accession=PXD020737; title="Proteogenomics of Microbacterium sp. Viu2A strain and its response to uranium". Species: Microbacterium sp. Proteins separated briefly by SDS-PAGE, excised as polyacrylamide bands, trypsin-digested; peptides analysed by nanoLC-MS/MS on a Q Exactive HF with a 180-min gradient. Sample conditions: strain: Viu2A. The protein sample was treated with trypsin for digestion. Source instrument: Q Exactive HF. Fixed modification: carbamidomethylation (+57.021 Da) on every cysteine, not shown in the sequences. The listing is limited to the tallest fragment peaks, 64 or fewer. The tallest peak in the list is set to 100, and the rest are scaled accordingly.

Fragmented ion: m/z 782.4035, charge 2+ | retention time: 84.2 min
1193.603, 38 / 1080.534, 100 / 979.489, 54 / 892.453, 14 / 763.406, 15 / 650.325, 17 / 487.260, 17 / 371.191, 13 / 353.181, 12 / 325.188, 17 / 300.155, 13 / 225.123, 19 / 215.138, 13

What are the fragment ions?
487.260 (y5) | 650.325 (y6 +Y) | 763.406 (y7 +L) | 892.453 (y8 +E) | 979.489 (y9 +S) | 1080.534 (y10 +T) | 1193.603 (y11 +L) | 300.155 (b3 +ELG) | 371.191 (b4 +A) | 225.123 (b2-H2O) | 353.181 (b4-H2O) | 215.138 (a2)

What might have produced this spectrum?
ELGALTSELYGASPR, 99%

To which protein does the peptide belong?
non-specific serine/threonine protein kinase (MLI01_01260, A0A4Y4B0H0, Microbacterium maritypicum), residues 289 to 303; it is shared, with other genes numbering 1.